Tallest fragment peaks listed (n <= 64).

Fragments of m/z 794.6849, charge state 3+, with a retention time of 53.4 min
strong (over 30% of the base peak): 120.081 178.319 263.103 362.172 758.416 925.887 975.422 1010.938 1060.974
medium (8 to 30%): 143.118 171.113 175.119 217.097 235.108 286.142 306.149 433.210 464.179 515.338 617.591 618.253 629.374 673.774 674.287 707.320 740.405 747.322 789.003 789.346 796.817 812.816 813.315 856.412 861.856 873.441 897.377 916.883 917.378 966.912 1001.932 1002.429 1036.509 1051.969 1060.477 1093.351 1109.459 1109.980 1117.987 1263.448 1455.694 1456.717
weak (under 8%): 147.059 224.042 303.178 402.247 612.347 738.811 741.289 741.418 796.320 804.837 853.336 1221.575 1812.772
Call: FDVAVGANDAYGQYDENLVQR and a calcium ion in place of two protons (+37.947 Da), position not fixed by the fragments [probable, 90%]
Precursor neutral mass: 2381.033 Da
Ion assignments:
m/z 925.887: y16^2
m/z 263.103: b2
m/z 1010.938: y18^2
m/z 120.081: Imm-F
m/z 975.422: y17^2
m/z 362.172: b3
m/z 758.416: y6
m/z 1060.974: y19^2 13C
m/z 433.210: b4
m/z 1002.429: y18-17^2
m/z 1060.477: y19^2
m/z 175.119: y1
m/z 917.378: y16-17^2
m/z 235.108: a2
m/z 1117.987: y20^2
m/z 966.912: y17-17^2
m/z 707.320: y19^3
m/z 1036.509: y8
m/z 873.441: y7
m/z 916.883: y16-18^2
m/z 286.142: int(DVA)
m/z 629.374: y5
m/z 464.179: int(GQYD)
m/z 1051.969: y19-17^2
m/z 897.377: y15^2
m/z 1001.932: y18-18^2
m/z 740.405: y6-18
m/z 796.817: y13-17^2 13C
m/z 143.118: int(VA-28)
m/z 856.412: y7-17
m/z 789.003: precursor-17^3
m/z 1455.694: y12
m/z 171.113: int(VA)
m/z 861.856: y14^2
m/z 796.320: y13-17^2
m/z 612.347: y5-17
m/z 303.178: y2
m/z 804.837: y13^2
m/z 402.247: y3

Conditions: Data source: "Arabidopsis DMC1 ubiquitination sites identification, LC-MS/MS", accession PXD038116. Sample details: organism: Arabidopsis thaliana; material: recombinant DMC1 protein purified from Escherichia coli; treatment: in vitro ubiquitination assay. The protease used was trypsin. The measurements were made on Orbitrap Fusion Lumos.